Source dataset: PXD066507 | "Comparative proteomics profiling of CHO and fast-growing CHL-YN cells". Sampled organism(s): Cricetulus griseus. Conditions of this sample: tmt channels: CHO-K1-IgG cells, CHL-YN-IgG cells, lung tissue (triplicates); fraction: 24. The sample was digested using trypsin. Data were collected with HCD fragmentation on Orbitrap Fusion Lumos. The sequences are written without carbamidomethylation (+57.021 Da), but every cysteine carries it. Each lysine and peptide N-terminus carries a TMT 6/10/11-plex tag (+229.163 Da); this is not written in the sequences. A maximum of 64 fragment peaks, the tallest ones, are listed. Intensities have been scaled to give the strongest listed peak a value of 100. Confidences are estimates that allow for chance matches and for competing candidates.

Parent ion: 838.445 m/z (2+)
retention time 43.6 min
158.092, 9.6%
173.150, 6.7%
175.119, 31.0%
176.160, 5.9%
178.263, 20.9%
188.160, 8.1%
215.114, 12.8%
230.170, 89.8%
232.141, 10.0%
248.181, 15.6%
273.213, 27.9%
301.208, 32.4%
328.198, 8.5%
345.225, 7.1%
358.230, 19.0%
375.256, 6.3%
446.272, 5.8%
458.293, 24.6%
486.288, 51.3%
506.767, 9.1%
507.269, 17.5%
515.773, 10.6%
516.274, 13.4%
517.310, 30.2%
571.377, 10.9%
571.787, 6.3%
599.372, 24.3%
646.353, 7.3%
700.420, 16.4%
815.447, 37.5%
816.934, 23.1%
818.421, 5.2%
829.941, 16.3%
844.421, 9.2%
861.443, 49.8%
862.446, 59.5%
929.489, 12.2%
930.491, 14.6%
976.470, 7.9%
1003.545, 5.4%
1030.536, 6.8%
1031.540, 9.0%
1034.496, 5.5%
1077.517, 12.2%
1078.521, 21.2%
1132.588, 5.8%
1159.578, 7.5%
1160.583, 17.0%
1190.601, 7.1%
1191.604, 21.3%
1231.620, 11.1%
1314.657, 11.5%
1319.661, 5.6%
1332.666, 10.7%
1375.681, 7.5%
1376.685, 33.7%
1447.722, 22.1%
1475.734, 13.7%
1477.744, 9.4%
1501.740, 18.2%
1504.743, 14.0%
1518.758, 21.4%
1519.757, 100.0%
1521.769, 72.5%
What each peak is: {"cleaved tag": 230.170, "b_3": 486.288, "y_8": 861.443, "b_6": 815.447, "b_1": 301.208, "y_1": 175.119, "y_5": 517.310, "a_1": 273.213, "a_3": 458.293, "b_4": 599.372, "b_2": 358.230, "b_5": 700.420, "y_2-17": 215.114, "b_7": 929.489, "y_10": 1077.517, "a_4": 571.377, "y_2": 232.141, "y_1-17": 158.092, "y_8-17": 844.421, "y_3-17": 328.198, "y_9": 976.470, "b_9": 1159.578, "y_13": 1375.681, "y_6": 646.353, "y_3": 345.225, "y_11": 1190.601, "b_8": 1030.536, "y_4": 446.272}
Leading candidate: AGQLTDNTEATLGR - 99%
Calculated mass: 1674.8740 Da
Bonds covered: 13 of 13
Order taken from the database: none